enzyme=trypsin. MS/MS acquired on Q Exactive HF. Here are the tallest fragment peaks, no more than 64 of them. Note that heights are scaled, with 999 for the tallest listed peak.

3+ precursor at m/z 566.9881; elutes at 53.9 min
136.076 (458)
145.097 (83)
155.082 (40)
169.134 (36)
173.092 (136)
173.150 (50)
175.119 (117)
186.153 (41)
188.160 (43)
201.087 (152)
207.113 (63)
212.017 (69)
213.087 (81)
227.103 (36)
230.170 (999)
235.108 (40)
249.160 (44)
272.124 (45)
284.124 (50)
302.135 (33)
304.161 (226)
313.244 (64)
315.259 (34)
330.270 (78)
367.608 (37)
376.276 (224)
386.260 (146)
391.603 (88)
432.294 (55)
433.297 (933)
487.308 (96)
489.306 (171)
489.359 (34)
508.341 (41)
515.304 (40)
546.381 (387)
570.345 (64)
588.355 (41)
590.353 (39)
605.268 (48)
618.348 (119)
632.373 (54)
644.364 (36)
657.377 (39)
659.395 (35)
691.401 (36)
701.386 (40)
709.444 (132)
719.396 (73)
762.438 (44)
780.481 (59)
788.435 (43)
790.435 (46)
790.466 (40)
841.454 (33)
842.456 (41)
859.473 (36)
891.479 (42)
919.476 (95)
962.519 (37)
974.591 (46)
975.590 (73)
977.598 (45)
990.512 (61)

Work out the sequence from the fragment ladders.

The precursor ion (m/z 566.9881, charge 3+) has a neutral mass of 1697.942 Da.

Start at 19.018 (water plus a proton) and follow the y series from the C-terminus:
y1 376.276: +357.258 = K(+229.16)
y2 433.297: +57.021 = G
y3 546.381: +113.084 = L/I
y4 709.444: +163.063 = Y
y5 780.481: +71.037 = A
Mass difference, last y ion to MH+: 918.47 = an open gap

b series | from N-terminus | start H+ (1.007):
b2 489.306: +488.299 = tentatively K(+229.16) + M, order unknown
b3 618.348: +129.042 = E
b4 719.396: +101.048 = T
b5 790.435: +71.039 = A
b6 919.476: +129.041 = E
b7 990.512: +71.036 = A

These steps get as far as {488.299}ETAEAYLGK[TMT6plex], leaving the gaps open. L stands for leucine or isoleucine, which have the same mass.

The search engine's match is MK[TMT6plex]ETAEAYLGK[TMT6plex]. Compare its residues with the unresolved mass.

488.299: MK[TMT6plex], 488.298 by calculation
Whole peptide: calculated 1697.943 Da, measured 1697.942.

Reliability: 0.99
Matched peaks: 230.170 intact tag; 433.297 y2; 136.076 imm(Y); 546.381 y3; 376.276 y1; 489.306 b2; 201.087 int. AE; 173.092 int. TA; 709.444 y4; 618.348 b3; 487.308 int. K[TMT6plex]E; 919.476 b6; 145.097 int. TA-CO; 719.396 b4; 570.345 int. K[TMT6plex]ET-H2O; 207.113 int. AY-CO; 990.512 b7; 780.481 y5; 284.124 int. ETA-H2O; 790.435 b5; 272.124 int. AEA; 762.438 a5; 891.479 a6; 588.355 int. K[TMT6plex]ET; 155.082 int. TA-H2O; 235.108 int. AY; 701.386 b4-H2O; 590.353 a3; 962.519 a7; 691.401 a4; 659.395 int. K[TMT6plex]ETA; 302.135 int. ETA